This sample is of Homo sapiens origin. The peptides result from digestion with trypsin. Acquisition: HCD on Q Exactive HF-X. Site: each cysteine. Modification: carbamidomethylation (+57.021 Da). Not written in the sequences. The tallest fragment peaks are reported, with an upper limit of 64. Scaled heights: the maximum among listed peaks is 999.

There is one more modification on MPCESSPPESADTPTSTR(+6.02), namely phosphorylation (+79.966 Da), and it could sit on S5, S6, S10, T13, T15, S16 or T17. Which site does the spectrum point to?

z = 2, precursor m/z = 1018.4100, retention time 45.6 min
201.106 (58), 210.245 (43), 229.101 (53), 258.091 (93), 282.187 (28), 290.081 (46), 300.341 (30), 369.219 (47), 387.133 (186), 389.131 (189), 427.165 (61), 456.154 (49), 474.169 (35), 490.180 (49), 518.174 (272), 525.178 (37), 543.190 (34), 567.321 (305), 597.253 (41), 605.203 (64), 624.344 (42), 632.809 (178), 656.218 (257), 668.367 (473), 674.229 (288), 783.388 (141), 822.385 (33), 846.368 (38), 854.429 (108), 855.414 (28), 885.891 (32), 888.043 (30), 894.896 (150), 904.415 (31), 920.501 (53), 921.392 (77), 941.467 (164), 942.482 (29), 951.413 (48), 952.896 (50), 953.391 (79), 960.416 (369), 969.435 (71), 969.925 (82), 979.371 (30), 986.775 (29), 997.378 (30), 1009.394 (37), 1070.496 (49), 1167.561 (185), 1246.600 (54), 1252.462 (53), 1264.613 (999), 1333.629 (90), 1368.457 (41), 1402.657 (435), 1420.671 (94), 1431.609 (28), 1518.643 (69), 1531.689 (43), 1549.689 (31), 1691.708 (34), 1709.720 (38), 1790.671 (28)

The modification is on S6: MPCESS(+79.97)PPESADTPTSTR(+6.02). The signal assigned to b5 at 605.203 and y13 at 1431.609 is compatible with S6 and not with S5. Supporting ion data: y12++ at 632.809, y11 at 1167.561 and y12 at 1264.613. Fit: S6, not S10. Take y6 at 668.367, y11 at 1167.561 and y12 at 1264.613: this evidence fits S6 and not T13.

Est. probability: 0.99
Explained peaks:
- a2, 201.11
- b2, 229.10
- internal PC, 258.09
- y2, 282.19
- internal CE, 290.08
- y3, 369.22
- internal PCE, 387.13
- b3, 389.13
- internal PCES, 474.17
- a4, 490.18
- b4, 518.17
- y5, 567.32
- internal PPESAD, 597.25
- b5, 605.20
- y12++, 632.81
- y6, 668.37
- b6-H3PO4, 674.23
- y7, 783.39
- y8, 854.43
- y9, 941.47
- y17++, 952.90
- y17++ 13C, 953.39
- b9-H3PO4, 997.38
- p-H2O++, 1009.39
- y10, 1070.50
- y11, 1167.56
- y12-H2O, 1246.60
- y12, 1264.61
- y13-H3PO4, 1333.63
- b12, 1368.46
- y14-H3PO4, 1420.67
- y13, 1431.61
- y14, 1518.64
- y16-H3PO4, 1709.72
- y16-NH3, 1790.67